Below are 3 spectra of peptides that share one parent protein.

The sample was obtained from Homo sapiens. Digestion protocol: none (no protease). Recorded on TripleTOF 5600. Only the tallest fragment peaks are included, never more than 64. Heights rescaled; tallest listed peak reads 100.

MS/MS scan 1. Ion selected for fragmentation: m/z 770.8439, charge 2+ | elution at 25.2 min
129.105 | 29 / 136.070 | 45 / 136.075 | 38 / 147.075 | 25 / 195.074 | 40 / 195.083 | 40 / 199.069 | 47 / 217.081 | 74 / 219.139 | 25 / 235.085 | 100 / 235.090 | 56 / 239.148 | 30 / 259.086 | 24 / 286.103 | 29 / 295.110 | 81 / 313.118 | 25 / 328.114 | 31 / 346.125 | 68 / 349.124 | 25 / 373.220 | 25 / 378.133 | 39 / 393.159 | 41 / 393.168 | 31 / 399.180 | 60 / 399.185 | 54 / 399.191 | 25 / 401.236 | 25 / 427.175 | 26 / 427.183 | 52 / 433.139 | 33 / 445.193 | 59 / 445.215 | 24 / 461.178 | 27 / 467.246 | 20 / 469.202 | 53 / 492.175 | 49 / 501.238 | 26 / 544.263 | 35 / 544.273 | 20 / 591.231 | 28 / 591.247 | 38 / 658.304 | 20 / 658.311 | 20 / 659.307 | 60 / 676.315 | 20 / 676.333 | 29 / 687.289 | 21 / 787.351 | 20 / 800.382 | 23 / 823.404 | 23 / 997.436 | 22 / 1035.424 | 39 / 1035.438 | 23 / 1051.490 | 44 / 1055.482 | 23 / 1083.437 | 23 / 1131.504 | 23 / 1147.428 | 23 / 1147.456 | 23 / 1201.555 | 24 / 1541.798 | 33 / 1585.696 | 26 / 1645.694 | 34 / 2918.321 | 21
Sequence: ETDVVNFDDIASSE
Certainty: 99%
Identified fragments:
217.081,y2-H2O
235.090,y2
328.114,b3-H2O
346.125,b3
378.133,int. FDD
393.159,y4
427.183,b4-H2O
445.193,b4
492.175,int. NFDD
544.263,b5
658.304,b6
787.351,b7-H2O
1035.424,b9
1131.504,b10-NH3
1201.555,b11-H2O

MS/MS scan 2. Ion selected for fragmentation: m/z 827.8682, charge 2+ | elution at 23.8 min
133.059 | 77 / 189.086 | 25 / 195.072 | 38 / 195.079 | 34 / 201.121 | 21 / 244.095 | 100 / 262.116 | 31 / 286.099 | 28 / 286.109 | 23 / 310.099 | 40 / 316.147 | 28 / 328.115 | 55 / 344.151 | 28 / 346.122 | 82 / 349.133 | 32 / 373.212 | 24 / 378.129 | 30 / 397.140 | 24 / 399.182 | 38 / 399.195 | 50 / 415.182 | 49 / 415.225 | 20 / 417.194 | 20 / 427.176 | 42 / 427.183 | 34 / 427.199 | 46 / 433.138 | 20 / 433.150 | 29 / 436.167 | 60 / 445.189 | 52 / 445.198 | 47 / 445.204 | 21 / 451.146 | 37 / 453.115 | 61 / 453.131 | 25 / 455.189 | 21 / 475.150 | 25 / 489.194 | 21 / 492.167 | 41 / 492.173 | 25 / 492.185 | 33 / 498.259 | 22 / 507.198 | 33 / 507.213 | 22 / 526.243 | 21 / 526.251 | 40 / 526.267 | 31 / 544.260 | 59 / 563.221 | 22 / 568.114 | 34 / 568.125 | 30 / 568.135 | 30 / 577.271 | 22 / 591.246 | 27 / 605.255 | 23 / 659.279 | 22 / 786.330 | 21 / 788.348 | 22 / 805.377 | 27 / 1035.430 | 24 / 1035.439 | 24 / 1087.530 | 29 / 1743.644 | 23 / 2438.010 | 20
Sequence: ETDVVNFDDIASSEN
Certainty: 99%
Identified fragments:
133.059,y1
244.095,y2-H2O
316.147,int. TDV
328.115,b3-H2O
346.122,b3
349.133,y3
378.129,int. FDD
415.182,int. DDIA
417.194,a4
427.183,b4-H2O
436.167,y4
445.189,b4
489.194,y5-H2O
492.167,int. NFDD
507.198,y5
526.251,b5-H2O
544.260,b5
788.348,b7-NH3
805.377,b7
1035.430,b9

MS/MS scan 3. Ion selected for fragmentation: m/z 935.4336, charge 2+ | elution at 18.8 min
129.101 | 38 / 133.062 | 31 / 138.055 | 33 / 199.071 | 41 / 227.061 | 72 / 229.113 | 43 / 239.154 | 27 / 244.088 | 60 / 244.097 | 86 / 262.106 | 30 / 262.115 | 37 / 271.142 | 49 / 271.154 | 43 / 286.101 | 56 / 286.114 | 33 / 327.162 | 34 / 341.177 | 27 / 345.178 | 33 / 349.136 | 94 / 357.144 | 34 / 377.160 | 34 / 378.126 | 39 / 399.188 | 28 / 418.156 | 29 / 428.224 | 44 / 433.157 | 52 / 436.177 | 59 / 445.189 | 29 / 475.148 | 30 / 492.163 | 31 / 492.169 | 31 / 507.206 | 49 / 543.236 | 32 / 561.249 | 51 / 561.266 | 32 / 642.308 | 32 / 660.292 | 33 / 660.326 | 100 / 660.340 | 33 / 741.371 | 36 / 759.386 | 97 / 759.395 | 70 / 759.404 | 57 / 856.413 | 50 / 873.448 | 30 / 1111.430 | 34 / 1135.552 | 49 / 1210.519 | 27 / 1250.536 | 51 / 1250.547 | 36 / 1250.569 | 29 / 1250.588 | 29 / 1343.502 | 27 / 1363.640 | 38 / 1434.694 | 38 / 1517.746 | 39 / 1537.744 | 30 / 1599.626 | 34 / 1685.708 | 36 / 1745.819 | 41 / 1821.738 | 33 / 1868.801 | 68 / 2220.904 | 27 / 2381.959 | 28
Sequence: SKETDVVNFDDIASSEN
Certainty: 99%
Identified fragments:
133.062,y1
244.097,y2-H2O
262.106,y2
262.115,int. NF
327.162,b3-H2O
345.178,b3
349.136,y3
378.126,int. FDD
418.156,y4-H2O
428.224,b4-H2O
436.177,y4
445.189,int. ETDV
492.169,int. NFDD
507.206,y5
543.236,b5-H2O
561.249,b5
642.308,b6-H2O
660.326,b6
741.371,b7-H2O
759.386,b7
856.413,b8-NH3
873.448,b8
1111.430,y10
1135.552,b10
1210.519,y11
1250.547,b11
1363.640,b12
1434.694,b13

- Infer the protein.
  CD2-associated protein (CD2AP, Q9Y5K6).

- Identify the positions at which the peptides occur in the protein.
  SKETDVVNFDDIASSEN (469-485), ETDVVNFDDIASSE (471-484), ETDVVNFDDIASSEN (471-485).

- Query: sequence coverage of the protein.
  A total of 17 of 639 residues (3%).